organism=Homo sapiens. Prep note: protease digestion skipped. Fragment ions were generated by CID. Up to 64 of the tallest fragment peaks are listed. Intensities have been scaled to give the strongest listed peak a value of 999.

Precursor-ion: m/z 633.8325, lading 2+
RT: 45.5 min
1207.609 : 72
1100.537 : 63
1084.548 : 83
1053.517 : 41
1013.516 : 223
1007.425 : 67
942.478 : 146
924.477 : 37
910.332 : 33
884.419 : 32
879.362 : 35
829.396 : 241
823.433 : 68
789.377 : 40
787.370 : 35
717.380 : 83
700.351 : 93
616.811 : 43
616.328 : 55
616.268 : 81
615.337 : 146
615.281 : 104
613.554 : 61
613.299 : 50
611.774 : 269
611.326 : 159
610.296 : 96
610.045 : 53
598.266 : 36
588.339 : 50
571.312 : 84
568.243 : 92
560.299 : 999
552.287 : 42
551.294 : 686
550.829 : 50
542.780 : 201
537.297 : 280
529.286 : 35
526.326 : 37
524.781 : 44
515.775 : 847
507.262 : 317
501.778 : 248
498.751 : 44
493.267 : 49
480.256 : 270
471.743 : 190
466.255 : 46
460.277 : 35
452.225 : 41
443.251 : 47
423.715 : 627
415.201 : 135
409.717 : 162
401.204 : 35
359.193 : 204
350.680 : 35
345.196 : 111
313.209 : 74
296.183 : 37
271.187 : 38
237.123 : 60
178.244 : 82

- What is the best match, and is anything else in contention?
  RRFQEELAAF (prob. 99%)

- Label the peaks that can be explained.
  y2+ +AF 237.12, b2+ +RR 313.21, b3+ +F 460.28, b4+ +Q 588.34, b5+ +E 717.38, b5++ 359.19, b6++ +E 423.72, b7++ +L 480.26, b8++ +A 515.78, b9++ +A 551.29, y7-H2O+ 789.38, b2-NH3+ 296.18, b3-NH3+ 443.25, b4-NH3+ 571.31, b5-NH3+ 700.35, b5-NH3++ 350.68, b6-NH3+ 829.40, b6-NH3++ 415.20, b7-NH3+ 942.48, b7-NH3++ 471.74, b8-NH3+ 1013.52, b8-NH3++ 507.26, b9-NH3+ 1084.55, b9-NH3++ 542.78